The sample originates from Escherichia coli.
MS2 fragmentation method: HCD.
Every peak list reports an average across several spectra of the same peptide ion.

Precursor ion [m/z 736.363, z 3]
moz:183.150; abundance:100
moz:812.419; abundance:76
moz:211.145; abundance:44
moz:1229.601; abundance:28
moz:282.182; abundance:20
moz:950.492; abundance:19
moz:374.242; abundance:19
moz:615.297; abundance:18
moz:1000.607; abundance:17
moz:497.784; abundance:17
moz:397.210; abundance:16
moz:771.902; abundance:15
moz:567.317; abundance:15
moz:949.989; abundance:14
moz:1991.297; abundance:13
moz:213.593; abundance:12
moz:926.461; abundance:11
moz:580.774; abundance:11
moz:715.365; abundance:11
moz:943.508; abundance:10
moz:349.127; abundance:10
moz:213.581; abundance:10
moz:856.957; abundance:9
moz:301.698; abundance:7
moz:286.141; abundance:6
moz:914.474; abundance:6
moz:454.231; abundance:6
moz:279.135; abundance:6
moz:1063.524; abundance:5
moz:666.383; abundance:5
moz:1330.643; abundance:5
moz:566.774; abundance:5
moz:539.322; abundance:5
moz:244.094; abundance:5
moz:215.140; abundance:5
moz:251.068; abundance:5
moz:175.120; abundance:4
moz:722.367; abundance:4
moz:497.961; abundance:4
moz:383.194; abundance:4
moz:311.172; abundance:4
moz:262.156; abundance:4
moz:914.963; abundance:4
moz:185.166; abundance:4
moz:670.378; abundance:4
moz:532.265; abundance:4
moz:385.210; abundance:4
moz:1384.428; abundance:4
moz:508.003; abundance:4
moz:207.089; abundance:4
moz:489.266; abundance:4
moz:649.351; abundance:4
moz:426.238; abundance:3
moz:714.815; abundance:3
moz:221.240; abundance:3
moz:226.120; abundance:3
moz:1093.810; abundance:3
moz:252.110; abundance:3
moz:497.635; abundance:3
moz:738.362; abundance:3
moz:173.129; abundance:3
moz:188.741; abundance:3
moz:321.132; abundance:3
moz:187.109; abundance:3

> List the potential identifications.
PLADGIVITPS(ph)HNPPEDGGIK [probable, 95%]

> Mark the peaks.
374.242 -> y4; 489.266 -> y5; 715.365 -> y7; 812.419 -> y8; 926.461 -> y9; 1063.524 -> y10; 532.265 -> y10^2+; 714.815 -> y13^2+; 211.145 -> b2; 282.182 -> b3; 397.210 -> b4; 454.231 -> b5; 567.317 -> b6; 666.383 -> b7; 566.774 -> y11-H3PO4^2+; 1229.601 -> y12-H3PO4; 615.297 -> y12-H3PO4^2+; 1330.643 -> y13-H3PO4; 722.367 -> y14-H3PO4^2+; 771.902 -> y15-H3PO4^2+; 856.957 -> y17-H3PO4^2+; 914.474 -> y18-H3PO4^2+; 949.989 -> y19-H3PO4^2+; 649.351 -> b13-H3PO4^2+; 738.362 -> b14-NH3^2+; 183.150 -> a2; 426.238 -> a5; 539.322 -> a6; 215.140 -> IT internal; 244.094 -> ADG internal; 252.110 -> HN internal; 286.141 -> DGI internal; 385.210 -> DGIV internal; 914.963 -> y18-H3PO4^2+ iso1; 950.492 -> y19-H3PO4^2+ iso1

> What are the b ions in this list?
b2, b3, b4, b5, b6 and b7.

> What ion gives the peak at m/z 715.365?
At m/z 715.365 the ion is y7, which denotes the last 7 residues (PEDGGIK), charge 1+.